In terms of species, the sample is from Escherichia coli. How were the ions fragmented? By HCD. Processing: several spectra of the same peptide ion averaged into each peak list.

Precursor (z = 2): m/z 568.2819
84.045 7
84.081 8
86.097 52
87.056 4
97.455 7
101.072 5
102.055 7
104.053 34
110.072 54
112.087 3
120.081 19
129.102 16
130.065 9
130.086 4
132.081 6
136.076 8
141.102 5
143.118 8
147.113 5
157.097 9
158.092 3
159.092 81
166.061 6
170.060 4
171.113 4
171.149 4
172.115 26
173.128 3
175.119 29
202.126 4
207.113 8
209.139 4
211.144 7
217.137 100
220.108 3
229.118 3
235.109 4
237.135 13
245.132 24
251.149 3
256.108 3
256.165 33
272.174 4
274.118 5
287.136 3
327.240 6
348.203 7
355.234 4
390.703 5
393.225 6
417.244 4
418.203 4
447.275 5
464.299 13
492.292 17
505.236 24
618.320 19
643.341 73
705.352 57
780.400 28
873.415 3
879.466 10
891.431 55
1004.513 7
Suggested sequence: MLWSLSNER - 99%
Formula: C49H78N14O15S
Intensity explained: 53%
Bonds covered: 7 of 8
Source protein: Probable S-methylmethionine permease (mmuP, Q47689)
Location: 313-321
Annotation: 217.137: a2, 159.092: imm(W), 705.352: y6, 891.431: y7, 86.097: imm(L/I), 104.053: imm(M), 175.119: y1, 505.236: y4, 245.132: b2, 618.320: y5, 84.045: imm(E-H2O), 102.055: imm(E), 1004.513: y8, 274.118: internal WS, 87.056: imm(N), 418.203: y3, 112.087: imm(R-NH3), 256.108: internal WS-H2O, 287.136: y2-NH3, 158.092: y1-NH3, 873.415: y7-H2O